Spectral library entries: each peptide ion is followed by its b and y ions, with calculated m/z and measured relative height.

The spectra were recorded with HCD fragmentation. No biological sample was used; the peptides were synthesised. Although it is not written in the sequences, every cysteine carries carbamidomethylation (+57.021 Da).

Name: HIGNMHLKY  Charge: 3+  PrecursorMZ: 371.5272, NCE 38
182.081,27 = y1
251.150,100 = b2
280.663,4 = y4^2
308.172,12 = b3
310.176,22 = y2
345.661,12 = b6^2
422.215,48 = b4
423.260,3 = y3
553.255,66 = b5
560.319,6 = y4
690.314,8 = b6
862.424,2 = y7

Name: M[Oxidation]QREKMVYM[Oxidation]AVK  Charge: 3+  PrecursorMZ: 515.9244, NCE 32
147.113,100 = y1
246.181,25 = y2
314.162,7 = y5^2
317.218,17 = y3
345.174,33 = b5^2
363.696,8 = y6^2
410.694,64 = b6^2
429.217,9 = y7^2
432.202,6 = b3
460.228,29 = b7^2
464.254,29 = y4
493.264,9 = y8^2
541.760,30 = b8^2
561.245,26 = b4
627.317,97 = y5
635.836,13 = y10^2
650.796,34 = b10^2
689.340,58 = b5
699.865,9 = y11^2
726.385,76 = y6
820.380,20 = b6
857.426,29 = y7
919.449,14 = b7
1082.512,6 = b8

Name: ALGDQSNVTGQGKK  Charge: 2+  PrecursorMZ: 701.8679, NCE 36
147.113,15 = y1
185.128,50 = b2
242.150,12 = b3
275.208,9 = y2
332.229,30 = y3
357.177,15 = b4
459.754,2 = y9^2
460.288,9 = y4
485.235,4 = b5
517.309,57 = y5
523.783,4 = y10^2
572.267,3 = b6
581.297,5 = y11^2
609.807,17 = y12^2
618.357,100 = y6
666.349,9 = y13^2
686.310,2 = b7
717.425,34 = y7
785.379,3 = b8
831.468,39 = y8
918.500,84 = y9
1046.559,21 = y10
1161.586,10 = y11
1218.607,50 = y12

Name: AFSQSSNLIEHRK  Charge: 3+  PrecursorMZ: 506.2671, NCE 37
147.113,3 = y1
219.113,39 = b2
220.640,2 = y3^2
303.214,19 = y2
306.145,3 = b3
341.703,3 = y5^2
398.245,7 = y6^2
440.273,77 = y3
455.267,6 = y7^2
498.783,19 = y8^2
542.299,44 = y9^2
569.315,100 = y4
606.328,8 = y10^2
649.844,53 = y11^2
682.399,91 = y5
723.378,3 = y12^2
795.484,32 = y6
909.526,28 = y7
996.559,33 = y8
1083.591,79 = y9

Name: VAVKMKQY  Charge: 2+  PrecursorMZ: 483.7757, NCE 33
171.113,100 = b2
182.081,60 = y1
270.181,10 = b3
310.140,22 = y2
349.189,20 = y5^2
393.239,20 = b7^2
398.276,10 = b4
398.723,35 = y6^2
434.241,51 = y7^2
438.235,36 = y3
529.317,25 = b5
569.275,48 = y4
657.412,17 = b6
697.370,85 = y5
785.470,7 = b7
796.439,63 = y6
867.476,45 = y7

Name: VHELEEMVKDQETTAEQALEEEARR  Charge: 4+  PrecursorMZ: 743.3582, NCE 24
237.135,50 = b2
366.177,10 = b3
752.374,20 = y13^2
831.391,10 = y21^3
869.085,20 = y22^3
912.099,100 = y23^3
938.438,20 = y16^2

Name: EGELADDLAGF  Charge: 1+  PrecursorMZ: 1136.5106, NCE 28
166.086,4 = y1
187.071,10 = b2
223.108,4 = y2
294.145,11 = y3
316.114,47 = b3
407.229,6 = y4
429.198,34 = b4
500.235,40 = b5
522.256,4 = y5
615.262,65 = b6
637.283,5 = y6
708.320,10 = y7
730.289,100 = b7
821.404,10 = y8
843.373,63 = b8
914.410,47 = b9
971.432,14 = b10

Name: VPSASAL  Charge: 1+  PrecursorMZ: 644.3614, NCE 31
197.128,46 = b2
203.139,11 = y2
284.160,40 = b3
290.171,8 = y3
355.198,56 = b4
361.208,9 = y4
442.230,42 = b5
513.267,44 = b6
545.293,100 = y6

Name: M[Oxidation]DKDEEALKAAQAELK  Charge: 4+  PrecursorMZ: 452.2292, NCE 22
147.113,5 = y1
230.642,3 = y4^2
260.197,28 = y2
318.121,10 = b5^2
348.213,8 = y10^3
382.642,28 = b6^2
389.239,8 = y3
406.861,3 = b11^3
418.161,13 = b7^2
429.756,21 = y8^2
449.547,8 = b12^3
460.277,41 = y4
486.298,51 = y9^2
506.192,5 = b4
515.282,8 = y14^3
521.816,100 = y10^2
553.625,31 = y15^3
574.269,3 = b10^2
586.338,26 = y11^2
588.335,5 = y5
609.787,10 = b11^2
635.234,13 = b5
659.372,3 = y6
673.816,8 = b12^2
709.335,8 = b13^2
730.409,10 = y7
764.277,10 = b6
773.856,5 = b14^2
835.314,5 = b7
948.398,3 = b8

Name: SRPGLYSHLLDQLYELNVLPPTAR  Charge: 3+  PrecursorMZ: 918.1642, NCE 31
175.119,16 = y1
244.140,12 = b2
271.158,3 = y5^2
444.257,11 = y4
449.730,28 = b8^2
506.272,23 = b9^2
511.299,3 = b5
541.309,100 = y5
562.814,9 = b10^2
620.328,34 = b11^2
654.393,38 = y6
674.362,6 = b6
684.357,56 = b12^2
740.899,30 = b13^2
753.462,17 = y7
761.394,16 = b7
822.431,14 = b14^2
867.505,30 = y8
886.952,22 = b15^2
898.453,16 = b8
943.494,9 = b16^2
980.589,22 = y9
1000.515,11 = b17^2
1011.537,8 = b9
1050.050,6 = b18^2
1109.631,19 = y10
1124.621,9 = b10
1239.648,12 = b11
1272.695,19 = y11
1385.779,5 = y12
1480.791,5 = b13
1513.837,3 = y13